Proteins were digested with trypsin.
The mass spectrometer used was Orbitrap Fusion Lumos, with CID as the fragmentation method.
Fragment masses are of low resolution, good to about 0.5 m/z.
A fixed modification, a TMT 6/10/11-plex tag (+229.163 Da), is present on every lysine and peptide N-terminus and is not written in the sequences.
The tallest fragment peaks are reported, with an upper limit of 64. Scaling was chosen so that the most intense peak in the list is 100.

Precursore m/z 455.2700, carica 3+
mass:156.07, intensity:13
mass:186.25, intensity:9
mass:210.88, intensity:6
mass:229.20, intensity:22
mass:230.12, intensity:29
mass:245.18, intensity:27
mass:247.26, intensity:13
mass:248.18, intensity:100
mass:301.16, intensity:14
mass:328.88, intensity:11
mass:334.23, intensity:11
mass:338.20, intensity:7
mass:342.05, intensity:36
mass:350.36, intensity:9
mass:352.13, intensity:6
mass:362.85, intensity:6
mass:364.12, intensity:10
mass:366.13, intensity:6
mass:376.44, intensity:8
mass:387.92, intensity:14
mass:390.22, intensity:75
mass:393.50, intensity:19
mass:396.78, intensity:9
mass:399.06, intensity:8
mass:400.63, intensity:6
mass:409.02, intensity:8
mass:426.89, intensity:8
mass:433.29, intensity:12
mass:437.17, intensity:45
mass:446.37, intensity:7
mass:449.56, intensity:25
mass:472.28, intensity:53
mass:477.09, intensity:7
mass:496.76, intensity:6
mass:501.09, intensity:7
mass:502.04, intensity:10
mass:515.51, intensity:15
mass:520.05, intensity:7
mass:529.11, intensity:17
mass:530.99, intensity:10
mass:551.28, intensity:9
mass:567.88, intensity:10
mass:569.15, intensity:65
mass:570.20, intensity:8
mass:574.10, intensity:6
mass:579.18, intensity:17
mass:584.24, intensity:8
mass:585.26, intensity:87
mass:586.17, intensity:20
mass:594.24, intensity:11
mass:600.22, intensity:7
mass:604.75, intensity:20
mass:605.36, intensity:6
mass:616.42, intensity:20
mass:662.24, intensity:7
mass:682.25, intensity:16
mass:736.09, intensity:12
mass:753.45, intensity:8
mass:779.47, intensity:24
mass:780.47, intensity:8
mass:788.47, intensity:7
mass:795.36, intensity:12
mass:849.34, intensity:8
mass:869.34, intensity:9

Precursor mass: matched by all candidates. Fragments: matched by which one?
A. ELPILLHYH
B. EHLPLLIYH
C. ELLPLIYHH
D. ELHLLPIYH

C
Matched b and y ions stand at 8 for A, 4 for B, 11 for C and 5 for D.

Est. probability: 0.95
Annotated peaks:
156.07: y1
569.15: y4
779.47: y6
390.22: y6²⁺
472.28: b2
585.26: b3
795.36: b5
604.75: b8²⁺
342.05: y5²⁺ or b4²⁺
682.25: y5 or b4
449.56: p-H2O³⁺
570.20: y4 M+1
586.17: b3 M+1
780.47: y6 M+1